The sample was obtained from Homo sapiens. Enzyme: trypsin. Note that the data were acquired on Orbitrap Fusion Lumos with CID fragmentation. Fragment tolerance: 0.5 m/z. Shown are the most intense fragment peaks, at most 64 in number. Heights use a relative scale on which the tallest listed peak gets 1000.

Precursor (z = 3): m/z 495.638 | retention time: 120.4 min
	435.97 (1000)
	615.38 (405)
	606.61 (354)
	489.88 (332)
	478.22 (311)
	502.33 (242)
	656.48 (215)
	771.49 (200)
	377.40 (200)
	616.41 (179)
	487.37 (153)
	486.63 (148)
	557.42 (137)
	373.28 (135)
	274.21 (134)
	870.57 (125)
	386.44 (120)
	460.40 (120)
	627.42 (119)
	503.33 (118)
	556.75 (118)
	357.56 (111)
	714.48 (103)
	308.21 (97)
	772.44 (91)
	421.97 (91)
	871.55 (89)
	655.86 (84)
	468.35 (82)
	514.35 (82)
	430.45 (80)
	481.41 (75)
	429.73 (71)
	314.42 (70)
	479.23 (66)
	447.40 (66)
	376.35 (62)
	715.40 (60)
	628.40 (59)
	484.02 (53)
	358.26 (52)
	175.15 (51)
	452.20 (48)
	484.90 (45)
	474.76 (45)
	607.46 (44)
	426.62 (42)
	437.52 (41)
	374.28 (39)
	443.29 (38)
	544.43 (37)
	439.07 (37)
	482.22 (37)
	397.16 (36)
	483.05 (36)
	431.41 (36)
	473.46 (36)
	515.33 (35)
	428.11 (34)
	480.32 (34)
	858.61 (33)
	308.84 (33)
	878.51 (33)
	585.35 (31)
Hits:
* (tmt)-NVALSGVLEVVR - 99%
Modifications: a TMT 6/10/11-plex tag on the N-terminus
Molecular formula: C63[13C]4H118N17[15N]O19
Intensity explained: 63%
Cleavages seen: 8 of 11
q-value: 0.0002
From protein: E3 ubiquitin-protein ligase TRIM65 (TRIM65, Q6PJ69)
Measured neutral mass: 1483.892 Da
Peaks accounted for: 175.15: y1+; 274.21: y2+; 308.21: y5++; 373.28: y3+; 374.28: y3+ iso1; 377.40: b6-H2O++ or y7-H2O++; 386.44: y7++ or b6++; 429.73: y8++; 435.97: b7++; 443.29: b2+; 486.63: y9++; 489.88: p-H2O+++; 502.33: y4+; 514.35: b3+; 515.33: b3+ iso1; 556.75: b9++; 606.61: b10++; 615.38: y5+; 616.41: y5+ iso1; 627.42: b4+; 628.40: b4+ iso1; 655.86: b11++; 714.48: y6+ or b5+; 771.49: y7+ or b6+; 858.61: y8+; 870.57: b7+; 871.55: b7+ iso1